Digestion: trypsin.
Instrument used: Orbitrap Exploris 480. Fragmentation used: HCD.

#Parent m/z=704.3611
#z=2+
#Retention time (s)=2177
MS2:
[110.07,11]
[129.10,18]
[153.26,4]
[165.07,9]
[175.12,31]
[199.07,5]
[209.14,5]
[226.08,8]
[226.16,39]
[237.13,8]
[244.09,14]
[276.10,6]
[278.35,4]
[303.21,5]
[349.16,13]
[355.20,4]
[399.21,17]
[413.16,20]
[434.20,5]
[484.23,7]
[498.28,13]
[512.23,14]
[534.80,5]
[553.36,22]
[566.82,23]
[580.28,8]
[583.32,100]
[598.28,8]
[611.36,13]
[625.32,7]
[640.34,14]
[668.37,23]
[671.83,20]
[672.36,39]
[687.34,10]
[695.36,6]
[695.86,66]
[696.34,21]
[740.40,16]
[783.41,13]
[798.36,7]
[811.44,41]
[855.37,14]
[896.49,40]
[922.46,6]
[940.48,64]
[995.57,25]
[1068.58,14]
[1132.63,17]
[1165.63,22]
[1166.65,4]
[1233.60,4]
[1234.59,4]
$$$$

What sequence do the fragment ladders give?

Precursor m/z 704.3611 at 2+ works out to 1406.708 Da neutral mass.

The y series is read from the C-terminus and starts from water plus a proton (19.018):
y1 175.12: +156.10 = R
y2 303.21: +128.09 = K
y4 553.36: +250.15 = possibly H + L/I
y5 668.37: +115.01 = D
y6 783.41: +115.04 = D
y7 896.49: +113.08 = L/I
y8 995.57: +99.08 = V
y9 1132.63: +137.06 = H
The gap from the last y ion to the whole peptide (MH+) is 275.08, which corresponds to possibly M(+15.99) + Q

b series read N-terminus first; origin at a proton (1.007):
b2 276.10: +275.09 = possibly M(+15.99) + Q
b3 413.16: +137.06 = H
b4 512.23: +99.07 = V
b5 625.32: +113.09 = L/I
b7 855.37: +230.05 = possibly D + D
b? 1233.60: +378.23 = a gap (residues unknown)
MH+ less water exceeds the last b ion by 156.10, corresponding to R

Putting the steps together: {275.09}HVLDD{250.15}KR. This is not a full sequence. Each L may be isoleucine.

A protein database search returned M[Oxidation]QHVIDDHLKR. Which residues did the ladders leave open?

275.09 = M[Oxidation]Q (calculated 275.094)
250.15 = HL (calculated 250.143)
The whole peptide comes to 1406.709 Da, against 1406.708 measured.

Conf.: high, 99%
Fragment ions: 175.12 y1+; 303.21 y2+; 553.36 y4+; 668.37 y5+; 783.41 y6+; 896.49 y7+; 995.57 y8+; 498.28 y8++; 1132.63 y9+; 566.82 y9++; 276.10 b2+; 413.16 b3+; 512.23 b4+; 625.32 b5+; 855.37 b7+; 1233.60 b10+; 349.16 b3-CH4SO+; 672.36 precursor-CH4SO++; 695.36 precursor-H2O++; 695.86 precursor-NH3++; 110.07 imm H